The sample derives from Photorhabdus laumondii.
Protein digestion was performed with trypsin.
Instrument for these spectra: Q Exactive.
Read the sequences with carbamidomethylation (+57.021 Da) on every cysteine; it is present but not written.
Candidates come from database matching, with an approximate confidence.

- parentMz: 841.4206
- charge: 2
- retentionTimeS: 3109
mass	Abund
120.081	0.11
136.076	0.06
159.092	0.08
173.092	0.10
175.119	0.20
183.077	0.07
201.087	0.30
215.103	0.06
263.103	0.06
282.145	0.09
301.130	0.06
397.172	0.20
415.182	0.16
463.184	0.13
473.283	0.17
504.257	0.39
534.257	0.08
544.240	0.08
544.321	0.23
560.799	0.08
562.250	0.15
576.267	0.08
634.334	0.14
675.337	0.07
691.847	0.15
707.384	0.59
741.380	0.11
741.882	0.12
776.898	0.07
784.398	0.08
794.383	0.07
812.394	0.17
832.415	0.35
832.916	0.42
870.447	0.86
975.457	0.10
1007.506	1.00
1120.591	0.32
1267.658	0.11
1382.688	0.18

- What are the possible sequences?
  EAVDFLHYYAGQIR - 99%

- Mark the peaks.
  immonium F: 120.081
immonium Y: 136.076
a2: 173.092
y1: 175.119
b2-H2O: 183.077
b2: 201.087
internal VD: 215.103
internal DF: 263.103
b3-H2O: 282.145
internal HY: 301.130
b4-H2O: 397.172
b4: 415.182
y4: 473.283
y8++: 504.257
a5: 534.257
b5-H2O: 544.240
y5: 544.321
y9++: 560.799
b5: 562.250
y10++: 634.334
b6: 675.337
y11++: 691.847
y6: 707.384
y12++: 741.380
y12++ 13C: 741.882
y13++: 776.898
a7: 784.398
b7-H2O: 794.383
b7: 812.394
p-H2O++: 832.415
p-H2O++ 13C: 832.916
y7: 870.447
b8: 975.457
y8: 1007.506
y9: 1120.591
y10: 1267.658
y11: 1382.688

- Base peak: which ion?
  You are looking at y8 at m/z 1007.506, which corresponds to the last 8 residues (HYYAGQIR), charge 1+.